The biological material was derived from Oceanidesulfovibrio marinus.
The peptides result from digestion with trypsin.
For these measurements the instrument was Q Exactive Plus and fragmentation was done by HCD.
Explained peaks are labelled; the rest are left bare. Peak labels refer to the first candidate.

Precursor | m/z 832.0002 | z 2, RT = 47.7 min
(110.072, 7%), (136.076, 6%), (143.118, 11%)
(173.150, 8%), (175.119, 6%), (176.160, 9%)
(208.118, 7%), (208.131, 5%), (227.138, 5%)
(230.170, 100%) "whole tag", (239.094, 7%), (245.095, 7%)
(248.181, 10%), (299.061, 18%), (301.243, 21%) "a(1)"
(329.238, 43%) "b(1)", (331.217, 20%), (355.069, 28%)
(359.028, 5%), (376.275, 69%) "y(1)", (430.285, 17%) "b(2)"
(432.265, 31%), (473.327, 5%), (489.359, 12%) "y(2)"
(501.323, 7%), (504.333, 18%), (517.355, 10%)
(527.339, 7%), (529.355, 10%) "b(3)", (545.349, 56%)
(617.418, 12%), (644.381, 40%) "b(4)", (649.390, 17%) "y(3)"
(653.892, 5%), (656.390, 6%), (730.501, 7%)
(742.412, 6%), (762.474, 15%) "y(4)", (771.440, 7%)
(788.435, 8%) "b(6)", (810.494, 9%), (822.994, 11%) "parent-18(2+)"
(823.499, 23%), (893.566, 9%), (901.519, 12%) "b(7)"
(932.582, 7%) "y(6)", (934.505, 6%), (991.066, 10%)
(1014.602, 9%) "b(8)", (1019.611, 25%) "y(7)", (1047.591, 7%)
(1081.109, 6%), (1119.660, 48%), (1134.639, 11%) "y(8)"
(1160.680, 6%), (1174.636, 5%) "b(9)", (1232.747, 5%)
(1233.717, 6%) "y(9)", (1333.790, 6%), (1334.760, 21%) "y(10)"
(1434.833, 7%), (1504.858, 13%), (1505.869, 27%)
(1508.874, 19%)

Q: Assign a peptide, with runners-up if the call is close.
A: (+229.16)-VTVDSGILC(+57.02)LK(+229.16) (near certain)

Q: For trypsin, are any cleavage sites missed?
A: Missed sites: 0.

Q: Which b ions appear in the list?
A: b1, b2, b3, b4, b6, b7, b8 and b9.

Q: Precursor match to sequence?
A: A theoretical m/z of 831.9969 puts the error at +4.0 ppm.

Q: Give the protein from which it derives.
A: Gamma-glutamyl phosphate reductase (proA, A0ABX6NCR7), residues 133 to 143.